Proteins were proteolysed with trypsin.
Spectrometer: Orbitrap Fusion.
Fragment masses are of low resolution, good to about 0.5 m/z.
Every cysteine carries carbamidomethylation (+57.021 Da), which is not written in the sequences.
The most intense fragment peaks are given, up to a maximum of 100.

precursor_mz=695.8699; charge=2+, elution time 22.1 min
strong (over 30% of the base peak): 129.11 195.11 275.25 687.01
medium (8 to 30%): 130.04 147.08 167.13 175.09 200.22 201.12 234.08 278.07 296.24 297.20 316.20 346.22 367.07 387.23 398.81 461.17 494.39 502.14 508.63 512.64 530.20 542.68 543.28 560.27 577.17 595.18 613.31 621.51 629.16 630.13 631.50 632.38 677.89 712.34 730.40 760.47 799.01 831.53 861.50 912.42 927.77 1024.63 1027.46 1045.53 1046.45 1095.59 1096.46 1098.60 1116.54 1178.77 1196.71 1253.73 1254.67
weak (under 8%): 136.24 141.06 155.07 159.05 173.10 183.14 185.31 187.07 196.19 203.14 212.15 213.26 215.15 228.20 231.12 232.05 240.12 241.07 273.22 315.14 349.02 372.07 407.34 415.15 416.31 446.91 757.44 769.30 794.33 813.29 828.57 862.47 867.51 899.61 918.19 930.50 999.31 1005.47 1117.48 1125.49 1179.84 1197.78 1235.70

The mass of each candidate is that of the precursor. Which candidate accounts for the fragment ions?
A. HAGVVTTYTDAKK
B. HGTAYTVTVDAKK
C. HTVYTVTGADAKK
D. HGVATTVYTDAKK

The peptide is HGTAYTVTVDAKK (B).

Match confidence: 0.99
Ion assignments: 147.08 is y1, 275.25 is y2, 346.22 is y3, 461.17 is y4, 560.27 is y5, 760.47 is y7, 861.50 is y8, 1024.63 is y9, 1095.59 is y10, 1196.71 is y11, 1253.73 is y12, 195.11 is b2, 296.24 is b3, 367.07 is b4, 530.20 is b5, 316.20 is b6++, 730.40 is b7, 831.53 is b8, 930.50 is b9, 1045.53 is b10, 1116.54 is b11, 129.11 is y1-H2O, 543.28 is y5-NH3, 1235.70 is y12-H2O, 278.07 is b3-H2O, 613.31 is b6-H2O, 712.34 is b7-H2O, 912.42 is b9-H2O, 1027.46 is b10-H2O, 1098.60 is b11-H2O, 167.13 is a2, 687.01 is p-H2O++, 862.47 is y8 iso1, 1046.45 is b10 iso1, 1096.46 is y10 iso1, 1117.48 is b11 iso1, 1197.78 is y11 iso1, 1254.67 is y12 iso1